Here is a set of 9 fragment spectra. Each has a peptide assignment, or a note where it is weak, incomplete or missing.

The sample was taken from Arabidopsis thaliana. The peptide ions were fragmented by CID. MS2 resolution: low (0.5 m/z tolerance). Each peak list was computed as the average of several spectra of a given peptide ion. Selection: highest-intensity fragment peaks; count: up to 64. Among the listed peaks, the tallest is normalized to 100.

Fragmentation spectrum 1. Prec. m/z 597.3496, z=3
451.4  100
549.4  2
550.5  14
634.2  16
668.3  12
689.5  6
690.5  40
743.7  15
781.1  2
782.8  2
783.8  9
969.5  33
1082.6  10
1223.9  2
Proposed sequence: (+304.21)-C(+57.02)ILDYLGTVK(+304.21)
Estimated probability: 90%
Competing matches: none in contention
Source protein: Stromal processing peptidase, chloroplastic (SPP, Q9FIH8)
Residues: 963-972
Taxon: Arabidopsis thaliana
Peak assignments: 451.4: y(1); 969.5: b(5); 1082.6: b(6); 690.5: y(4)-H2O; 550.5: y(2) or y(7)^2

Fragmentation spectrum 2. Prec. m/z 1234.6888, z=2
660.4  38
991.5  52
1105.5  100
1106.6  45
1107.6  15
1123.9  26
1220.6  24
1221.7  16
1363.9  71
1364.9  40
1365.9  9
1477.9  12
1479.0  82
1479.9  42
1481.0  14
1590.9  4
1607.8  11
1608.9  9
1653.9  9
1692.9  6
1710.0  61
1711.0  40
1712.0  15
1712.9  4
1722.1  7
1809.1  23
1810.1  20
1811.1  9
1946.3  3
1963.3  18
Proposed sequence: (+304.21)-ELLVGK(+304.21)DDELLETETR
Estimated probability: 90%
Competing matches: none in contention
Source protein: Uncharacterized protein At2g37660, chloroplastic (At2g37660, O80934)
Residues: 258-273
Taxon: Arabidopsis thaliana
Peak assignments: 1105.5: y(9); 1220.6: y(10); 1710.0: y(12); 1809.1: y(13); 660.4: b(3); 1363.9: b(7); 1479.0: b(8); 1607.8: b(9); 1963.3: b(12); 1590.9: b(9)-NH3; 1946.3: b(12)-NH3; 1106.6: y(9) M+1; 1221.7: y(10) M+1; 1364.9: b(7) M+1; 1479.9: b(8) M+1; 1608.9: b(9) M+1; 1711.0: y(12) M+1; 1810.1: y(13) M+1

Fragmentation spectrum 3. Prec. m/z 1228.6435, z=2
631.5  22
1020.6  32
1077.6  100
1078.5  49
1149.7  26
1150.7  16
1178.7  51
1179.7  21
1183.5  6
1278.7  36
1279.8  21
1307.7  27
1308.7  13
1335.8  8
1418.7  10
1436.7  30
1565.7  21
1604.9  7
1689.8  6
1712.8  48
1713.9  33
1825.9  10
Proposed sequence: (+304.21)-VLNIFEEETPQIFSLC(+57.02)GR
Estimated probability: 90%
Competing matches: none in contention
Peak assignments: 1077.6: y(9); 1178.7: y(10); 1307.7: y(11); 1436.7: y(12); 1565.7: y(13); 1712.8: y(14); 1825.9: y(15); 631.5: b(3); 1020.6: b(6); 1149.7: b(7); 1278.7: b(8); 1604.9: b(11); 1418.7: y(12)-H2O; 1689.8: a(12); 1078.5: y(9) M+1; 1150.7: b(7) M+1; 1179.7: y(10) M+1; 1279.8: b(8) M+1; 1308.7: y(11) M+1; 1713.9: y(14) M+1

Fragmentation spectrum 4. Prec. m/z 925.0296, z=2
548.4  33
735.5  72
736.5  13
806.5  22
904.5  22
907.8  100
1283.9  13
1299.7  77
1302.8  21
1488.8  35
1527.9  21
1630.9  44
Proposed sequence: (+304.21)-GSTGQVLLQLLEMR
Estimated probability: 60%
Competing matches: none in contention
Peak assignments: 548.4: y(4); 1299.7: y(11); 735.5: b(5); 1283.9: b(10)-H2O; 806.5: a(6); 736.5: b(5) M+1

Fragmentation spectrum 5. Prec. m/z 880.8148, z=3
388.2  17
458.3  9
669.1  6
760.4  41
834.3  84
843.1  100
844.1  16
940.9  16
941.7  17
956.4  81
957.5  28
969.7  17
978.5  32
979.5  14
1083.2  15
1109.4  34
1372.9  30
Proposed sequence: (+304.21)-TPPQLDPNTPSPIFAGSTGGLLR
Estimated probability: 60%
Competing matches: none in contention
Peak assignments: 458.3: y(4); 760.4: y(8); 978.5: y(10); 1372.9: y(14); 843.1: y(17)^2; 956.4: b(6); 940.9: b(15)^2; 969.7: b(16)^2; 1083.2: b(19)-H2O^2; 957.5: b(6) M+1; 979.5: y(10) M+1

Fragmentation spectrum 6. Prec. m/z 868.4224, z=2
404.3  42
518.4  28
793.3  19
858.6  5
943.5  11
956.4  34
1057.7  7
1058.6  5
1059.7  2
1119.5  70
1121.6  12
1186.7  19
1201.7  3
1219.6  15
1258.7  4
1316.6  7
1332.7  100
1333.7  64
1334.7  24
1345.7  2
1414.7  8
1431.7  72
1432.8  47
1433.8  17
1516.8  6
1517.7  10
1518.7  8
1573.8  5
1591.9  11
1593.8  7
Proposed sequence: (+304.21)-VNVYYNEASC(+57.02)GR
Estimated probability: 99%
Competing matches: none in contention
Peak assignments: 793.3: y(7); 956.4: y(8); 1119.5: y(9); 1332.7: y(11); 404.3: b(1); 518.4: b(2); 943.5: b(5); 1057.7: b(6); 1186.7: b(7); 1201.7: y(10)-NH3; 1316.6: a(9); 1058.6: b(6) M+1; 1333.7: y(11) M+1

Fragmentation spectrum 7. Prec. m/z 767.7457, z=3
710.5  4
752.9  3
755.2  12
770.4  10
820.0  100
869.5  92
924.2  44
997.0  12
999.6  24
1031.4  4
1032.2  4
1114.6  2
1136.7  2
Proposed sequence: (+304.21)-NVMENC(+57.02)IENMVVLK(+304.21)
Estimated probability: 60%
Competing matches: none in contention
Peak assignments: 1136.7: y(7); 770.4: b(10)^2; 820.0: b(11)^2; 869.5: b(12)^2

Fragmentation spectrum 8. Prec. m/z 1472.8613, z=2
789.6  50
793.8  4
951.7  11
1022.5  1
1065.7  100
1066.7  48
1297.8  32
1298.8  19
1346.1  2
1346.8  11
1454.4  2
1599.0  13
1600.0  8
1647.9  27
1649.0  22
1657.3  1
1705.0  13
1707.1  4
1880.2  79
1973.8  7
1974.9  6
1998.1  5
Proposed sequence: (+304.21)-TFAAVGVDPAIMGIGPAVAIPAAVK(+304.21)
Estimated probability: 60%
Competing matches: none in contention
Peak assignments: 789.6: y(5); 1297.8: y(11); 1599.0: y(14); 1880.2: y(17); 1065.7: b(8); 1346.8: b(11); 1647.9: b(14); 1705.0: b(15); 1066.7: b(8) M+1; 1298.8: y(11) M+1; 1600.0: y(14) M+1; 1649.0: b(14) M+1

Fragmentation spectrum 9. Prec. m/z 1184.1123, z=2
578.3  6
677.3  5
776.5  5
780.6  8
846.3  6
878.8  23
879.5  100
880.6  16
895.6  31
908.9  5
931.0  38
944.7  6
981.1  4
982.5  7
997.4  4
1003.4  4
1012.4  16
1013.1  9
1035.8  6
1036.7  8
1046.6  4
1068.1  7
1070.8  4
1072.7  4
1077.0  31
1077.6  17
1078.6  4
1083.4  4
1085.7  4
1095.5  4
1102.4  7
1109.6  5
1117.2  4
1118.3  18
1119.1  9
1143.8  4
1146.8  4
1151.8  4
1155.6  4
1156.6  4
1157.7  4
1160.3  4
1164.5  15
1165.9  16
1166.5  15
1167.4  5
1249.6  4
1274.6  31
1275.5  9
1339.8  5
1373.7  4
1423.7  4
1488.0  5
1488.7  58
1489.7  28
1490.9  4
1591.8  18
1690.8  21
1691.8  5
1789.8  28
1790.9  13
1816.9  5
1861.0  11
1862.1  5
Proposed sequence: (+304.21)-AFADAVPSWDNIVVAYEPV
Estimated probability: 90%
Competing matches: none in contention
Source protein: Triosephosphate isomerase, chloroplastic (TIM, Q9SKP6)
Residues: 209-227
Taxon: Arabidopsis thaliana
Peak assignments: 578.3: y(5); 677.3: y(6); 776.5: y(7); 1488.7: y(13); 780.6: b(5); 879.5: b(6); 1249.6: b(9); 1591.8: b(12); 1690.8: b(13); 1789.8: b(14); 1861.0: b(15); 1373.7: y(12)-H2O; 1046.6: b(8)-NH3; 880.6: b(6) M+1; 1489.7: y(13) M+1; 1691.8: b(13) M+1; 1790.9: b(14) M+1; 1862.1: b(15) M+1